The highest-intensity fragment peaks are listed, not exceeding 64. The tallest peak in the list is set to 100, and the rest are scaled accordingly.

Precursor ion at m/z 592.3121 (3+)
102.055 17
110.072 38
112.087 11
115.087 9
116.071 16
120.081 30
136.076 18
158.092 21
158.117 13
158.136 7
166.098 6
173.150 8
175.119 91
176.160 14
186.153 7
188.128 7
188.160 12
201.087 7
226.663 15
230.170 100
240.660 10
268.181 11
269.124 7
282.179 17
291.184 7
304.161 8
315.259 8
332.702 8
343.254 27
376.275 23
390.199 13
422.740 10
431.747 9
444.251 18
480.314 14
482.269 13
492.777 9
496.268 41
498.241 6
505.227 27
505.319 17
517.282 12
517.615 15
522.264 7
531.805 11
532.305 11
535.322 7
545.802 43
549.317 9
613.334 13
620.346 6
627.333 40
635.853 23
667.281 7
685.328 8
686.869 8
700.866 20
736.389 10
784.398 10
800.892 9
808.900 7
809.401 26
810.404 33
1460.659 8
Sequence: (+229.16)-C(+57.02)DK(+229.16)EVYFAER, almost certain
Modifications: a TMT 6/10/11-plex tag on the N-terminus, carbamidomethylation on C1 and a TMT 6/10/11-plex tag on K3; Precursor mass error: +1.1 ppm; Matched intensity: 52%; Neutral mass: 1773.914 Da
Peak identities: 102.055 E immonium; 112.087 R-17 immonium; 120.081 F immonium; 136.076 Y immonium; 158.092 y1-17; 175.119 y1; 201.087 int. AE; 230.170 tag ion; 304.161 y2; 390.199 b1; 422.740 b3-18^2+; 431.747 b3^2+; 496.268 b4^2+; 505.227 b2; 522.264 y4; 545.802 b5^2+; 627.333 b6^2+; 635.853 y8^2+; 685.328 y5; 700.866 b7^2+; 736.389 b8^2+; 784.398 y6

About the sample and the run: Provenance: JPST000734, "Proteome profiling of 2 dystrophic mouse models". The biological material was derived from Mus musculus. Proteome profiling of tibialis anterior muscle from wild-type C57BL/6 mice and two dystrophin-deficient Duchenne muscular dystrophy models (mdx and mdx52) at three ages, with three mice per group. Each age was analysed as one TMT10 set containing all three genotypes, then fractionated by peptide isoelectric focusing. Conditions of this sample: strain: C57BL/6 background; material: tibialis anterior muscle; health: mixed: healthy and Duchenne muscular dystrophy models; multiplexed genotypes: wild type, mdx, mdx52 (3 mice each); fraction: IEF fraction 58. Enzyme used for proteolysis: trypsin. MS/MS on Q Exactive, fragmentation by HCD.